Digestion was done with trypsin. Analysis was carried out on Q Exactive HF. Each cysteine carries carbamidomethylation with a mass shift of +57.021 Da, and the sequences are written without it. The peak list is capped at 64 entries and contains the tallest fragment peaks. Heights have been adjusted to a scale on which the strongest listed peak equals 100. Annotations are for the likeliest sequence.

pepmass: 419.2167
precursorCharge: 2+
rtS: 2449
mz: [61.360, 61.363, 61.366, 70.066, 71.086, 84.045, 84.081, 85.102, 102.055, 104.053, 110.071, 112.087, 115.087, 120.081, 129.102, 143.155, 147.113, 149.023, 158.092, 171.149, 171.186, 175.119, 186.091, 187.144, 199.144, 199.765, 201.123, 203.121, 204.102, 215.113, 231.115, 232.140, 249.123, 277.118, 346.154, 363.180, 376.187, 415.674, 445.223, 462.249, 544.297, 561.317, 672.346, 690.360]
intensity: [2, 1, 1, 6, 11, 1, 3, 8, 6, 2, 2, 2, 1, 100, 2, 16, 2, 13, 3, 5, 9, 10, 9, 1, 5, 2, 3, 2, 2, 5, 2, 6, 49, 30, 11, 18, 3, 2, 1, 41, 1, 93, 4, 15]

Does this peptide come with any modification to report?
Nope.

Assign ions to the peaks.
| m/z | ion |
|---|---|
| 175.12 | y1 +R |
| 232.14 | y2 +G |
| 363.18 | y3 +M |
| 462.25 | y4 +V |
| 561.32 | y5 +V |
| 690.36 | y6 +E |
| 277.12 | b2 +FE |
| 376.19 | b3 +V |
| 158.09 | y1-NH3 |
| 215.11 | y2-NH3 |
| 346.15 | y3-NH3 |
| 445.22 | y4-NH3 |
| 672.35 | y6-H2O |
| 249.12 | a2 |
| 171.15 | int. VV-CO |
| 199.14 | int. VV |
| 203.12 | int. VM-CO |
| 231.12 | int. VM |
| 84.05 | imm E-H2O |
| 102.06 | imm E |
| 104.05 | imm M |
| 112.09 | imm R-NH3 |
| 120.08 | imm F |

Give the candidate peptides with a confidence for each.
FEVVMGR, very strong, 99%